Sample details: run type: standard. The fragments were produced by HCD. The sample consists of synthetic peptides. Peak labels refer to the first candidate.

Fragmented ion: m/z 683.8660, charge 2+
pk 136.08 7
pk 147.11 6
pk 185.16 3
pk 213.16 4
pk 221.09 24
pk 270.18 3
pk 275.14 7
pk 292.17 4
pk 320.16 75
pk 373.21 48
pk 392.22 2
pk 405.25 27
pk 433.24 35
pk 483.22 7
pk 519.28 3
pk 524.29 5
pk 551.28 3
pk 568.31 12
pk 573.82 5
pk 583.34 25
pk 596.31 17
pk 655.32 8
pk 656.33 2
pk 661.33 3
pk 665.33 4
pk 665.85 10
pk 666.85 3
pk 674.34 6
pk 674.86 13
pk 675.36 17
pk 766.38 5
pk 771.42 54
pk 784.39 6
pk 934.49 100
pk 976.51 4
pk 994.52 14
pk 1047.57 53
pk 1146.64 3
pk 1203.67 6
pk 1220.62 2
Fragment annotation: 147.11 y1 | 373.21 y3 | 583.34 y5 | 771.42 y7 | 934.49 y8 | 1047.57 y9 | 524.29 y9²⁺ | 1146.64 y10 | 573.82 y10²⁺ | 1203.67 y11 | 221.09 b2 | 320.16 b3 | 433.24 b4 | 596.31 b5 | 784.39 b7 | 994.52 b9 | 1220.62 b11 | 665.33 b6-H2O | 766.38 b7-H2O | 976.51 b9-H2O | 292.17 a3 | 405.25 a4 | 568.31 a5 | 674.86 precursor-H2O²⁺ | 185.16 int. VI-CO | 213.16 int. VI | 270.18 int. GVI | 136.08 immonium Y | 675.36 precursor-H2O²⁺ iso1
ID: YGVIYSTPLPEK (0.99)
Modifications: none | Chemical formula: C65H99N13O19 | Monoisotopic mass: 1365.7180 Da | Mass error: -0.4 ppm | Bonds covered: 8 of 11 | Observed mass: 1365.717 Da